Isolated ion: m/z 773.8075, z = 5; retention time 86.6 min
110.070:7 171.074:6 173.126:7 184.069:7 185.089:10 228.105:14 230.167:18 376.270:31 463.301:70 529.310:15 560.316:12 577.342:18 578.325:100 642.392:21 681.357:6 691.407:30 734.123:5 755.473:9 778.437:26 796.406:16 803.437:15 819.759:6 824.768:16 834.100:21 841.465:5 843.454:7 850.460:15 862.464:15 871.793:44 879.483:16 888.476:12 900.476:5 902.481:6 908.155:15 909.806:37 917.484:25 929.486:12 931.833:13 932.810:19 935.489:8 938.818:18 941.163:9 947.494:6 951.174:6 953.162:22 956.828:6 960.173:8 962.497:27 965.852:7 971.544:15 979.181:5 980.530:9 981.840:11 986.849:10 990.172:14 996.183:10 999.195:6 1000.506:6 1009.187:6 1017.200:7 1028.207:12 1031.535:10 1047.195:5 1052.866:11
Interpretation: [+229.1629]-GLEILTDM[+15.9949]SRPVQLSDRETLLNSATTSLN[+0.9840]SK[+229.1629]
Confidence in the match: near certain
Modified residues: a TMT 6/10/11-plex tag on the N-terminus, oxidation on M8, deamidation on N29 and a TMT 6/10/11-plex tag on K31 | Formula: C158[13C]8H284N42[15N]2O58S | Error: -14.1 ppm | Share of listed intensity explained: 57% | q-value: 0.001 | Protein match: T-complex protein 1 subunit delta (Cct4, P80315) | Measured neutral mass: 3864.001 Da
Peaks accounted for: y1 at 376.27, y2 at 463.30, y3 at 578.33, y4 at 691.41, y5 at 778.44, y6 at 879.48, y7 at 980.53, b3 at 529.31, b4 at 642.39, b5 at 755.47, b7 at 971.54, b10^2 at 681.36, b19^3 at 796.41, b20^3 at 834.10, b21^3 at 871.79, b22^3 at 909.81, b23^3 at 938.82, b24^3 at 962.50, b25^3 at 996.18, y3-18 at 560.32, y6-17 at 862.46, whole tag at 230.17

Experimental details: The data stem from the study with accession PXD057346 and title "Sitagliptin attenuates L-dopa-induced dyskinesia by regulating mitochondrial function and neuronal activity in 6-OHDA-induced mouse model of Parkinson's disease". The material is from Mus musculus. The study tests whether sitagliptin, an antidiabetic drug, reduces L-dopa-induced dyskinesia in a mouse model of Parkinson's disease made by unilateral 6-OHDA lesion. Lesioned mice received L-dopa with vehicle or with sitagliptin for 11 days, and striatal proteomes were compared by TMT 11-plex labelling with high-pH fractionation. The sample: run type: fraction series; material: striatum; mixed conditions: vehicle + L-dopa and sitagliptin + L-dopa; fraction: fraction 11. Cleaved with trypsin. Precursors were fragmented using HCD; instrument: Orbitrap Exploris 240.